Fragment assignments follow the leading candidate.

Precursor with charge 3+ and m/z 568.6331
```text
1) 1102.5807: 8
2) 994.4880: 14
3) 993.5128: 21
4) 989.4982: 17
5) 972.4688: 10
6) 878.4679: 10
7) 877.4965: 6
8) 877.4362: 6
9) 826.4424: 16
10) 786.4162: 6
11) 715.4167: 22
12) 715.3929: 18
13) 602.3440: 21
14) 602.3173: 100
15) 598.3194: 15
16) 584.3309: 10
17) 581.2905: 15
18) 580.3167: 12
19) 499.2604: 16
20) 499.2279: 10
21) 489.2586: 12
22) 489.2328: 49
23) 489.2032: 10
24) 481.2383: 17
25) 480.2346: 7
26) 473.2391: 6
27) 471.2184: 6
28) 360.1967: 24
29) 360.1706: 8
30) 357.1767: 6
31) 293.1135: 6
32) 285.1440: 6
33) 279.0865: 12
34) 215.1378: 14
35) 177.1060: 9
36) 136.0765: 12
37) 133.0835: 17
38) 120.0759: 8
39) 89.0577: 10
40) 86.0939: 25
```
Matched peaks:
y5	602.3173
y4	489.2328
imm(L/I)	86.0939
y3	360.1967
y6	715.4167
y8	993.5128
b5-H2O	481.2383
b9	989.4982
b5	499.2604
b8	826.4424
b6-NH3	581.2905
b6	598.3194
a2	215.1378
imm(Y)	136.0765
b6-H2O	580.3167
b9-NH3	972.4688
y7	878.4679
b10	1102.5807
internal LEN	357.1767
Best candidate: ELANAVIDYLLENAR (confidence 99%)
Modified residues: none; Share of listed intensity explained: 67%; Bonds covered: 8 of 14; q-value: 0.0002; Order taken from the database: E1-A5, N13-R15

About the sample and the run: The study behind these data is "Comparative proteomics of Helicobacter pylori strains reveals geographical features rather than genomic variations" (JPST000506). Sample conditions: organism: Helicobacter pylori. The protease used was trypsin.